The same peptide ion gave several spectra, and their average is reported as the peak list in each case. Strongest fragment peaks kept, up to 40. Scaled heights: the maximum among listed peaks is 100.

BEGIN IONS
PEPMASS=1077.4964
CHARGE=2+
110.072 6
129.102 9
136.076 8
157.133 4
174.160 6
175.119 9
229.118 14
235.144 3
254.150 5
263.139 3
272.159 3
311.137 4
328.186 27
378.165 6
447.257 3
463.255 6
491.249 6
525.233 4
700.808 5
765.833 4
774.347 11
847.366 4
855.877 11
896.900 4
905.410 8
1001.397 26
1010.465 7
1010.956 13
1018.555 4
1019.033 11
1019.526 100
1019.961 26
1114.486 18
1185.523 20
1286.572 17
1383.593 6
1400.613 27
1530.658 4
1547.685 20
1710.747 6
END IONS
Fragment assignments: y1 (175.12), b2 (229.12), b3 (328.19), b4 (491.25), y15-NH3 2+ (905.41), b9-H2O (1019.53), a4 (463.26), int. DVY (378.17), int. DVYF (525.23), immonium H (110.07), immonium Y (136.08)
Rank 1: IDVYFNTAIC[+57.0215]QHSGNC[+57.0215]VR, probability 60%

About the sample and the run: The analysed material came from Escherichia coli. How were the ions fragmented? By HCD.